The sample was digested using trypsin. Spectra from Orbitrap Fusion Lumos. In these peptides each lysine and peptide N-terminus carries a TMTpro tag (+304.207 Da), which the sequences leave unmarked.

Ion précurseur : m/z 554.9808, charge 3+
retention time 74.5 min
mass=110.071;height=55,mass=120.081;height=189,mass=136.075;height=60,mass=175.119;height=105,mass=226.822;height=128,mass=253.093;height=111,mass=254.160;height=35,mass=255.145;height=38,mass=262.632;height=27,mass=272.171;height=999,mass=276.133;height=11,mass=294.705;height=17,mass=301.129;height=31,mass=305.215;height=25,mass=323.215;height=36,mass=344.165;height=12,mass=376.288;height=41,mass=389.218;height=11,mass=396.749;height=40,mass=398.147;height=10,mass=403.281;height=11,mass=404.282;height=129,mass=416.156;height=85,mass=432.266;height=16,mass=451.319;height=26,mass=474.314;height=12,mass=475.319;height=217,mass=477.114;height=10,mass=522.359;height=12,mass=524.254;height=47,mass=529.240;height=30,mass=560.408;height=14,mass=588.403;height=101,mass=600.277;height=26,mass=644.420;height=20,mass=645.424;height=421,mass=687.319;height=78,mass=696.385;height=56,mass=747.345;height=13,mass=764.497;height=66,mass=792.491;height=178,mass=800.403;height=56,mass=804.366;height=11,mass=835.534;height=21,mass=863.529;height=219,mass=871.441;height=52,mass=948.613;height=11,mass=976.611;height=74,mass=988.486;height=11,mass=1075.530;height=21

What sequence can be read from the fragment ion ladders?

Neutral mass 1661.921 Da (precursor m/z 554.9808, 3+).

y ladder, starting at 19.018 for water plus a proton, read from the C-terminus:
y1 175.119: +156.101 = R
y2 272.171: +97.052 = P
y4 524.254: +252.083 = maybe D + H; order not shown
y5 687.319: +163.065 = Y
y6 800.403: +113.084 = L/I
y7 871.441: +71.038 = A
y9 1075.530: +204.089 = maybe F + G; order not shown
From the last y ion to the whole peptide (MH+): 587.40 = an unassigned stretch

For the b series, read from the N-terminus and start from a proton (1.007):
b1 404.282: +403.275 = V with the terminal +304.21
b2 475.319: +71.037 = A
b3 588.403: +113.084 = L/I
b4 645.424: +57.021 = G
b5 792.491: +147.067 = F
b6 863.529: +71.038 = A
b7 976.611: +113.082 = L/I

What the steps support is VALGFALY<252.083>PR; they leave the rest open. Any L could be I.

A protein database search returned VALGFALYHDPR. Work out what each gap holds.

252.083 Da is HD, whose residues add up to 252.086.
The peptide's calculated mass is 1661.921 Da.

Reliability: confident, 99%
Marked peaks: y1 at 175.12, y2 at 272.17, y4 at 524.25, y4^2 at 262.63, y5 at 687.32, y5^2 at 344.17, y6 at 800.40, y7 at 871.44, y9 at 1075.53, b1 at 404.28, b2 at 475.32, b3 at 588.40, b4 at 645.42, b5 at 792.49, b6 at 863.53, b7 at 976.61, b10^2 at 696.39, y2-18 at 254.16, y2-17 at 255.15, a1 at 376.29, a3 at 560.41, a5 at 764.50, a6 at 835.53, a7 at 948.61, int(HD) at 253.09, int(GFA) at 276.13, int(YH) at 301.13, int(ALGF) at 389.22, int(YHD) at 416.16, int(LYHD) at 529.24, imm H at 110.07, imm F at 120.08, imm Y at 136.08, intact tag at 305.22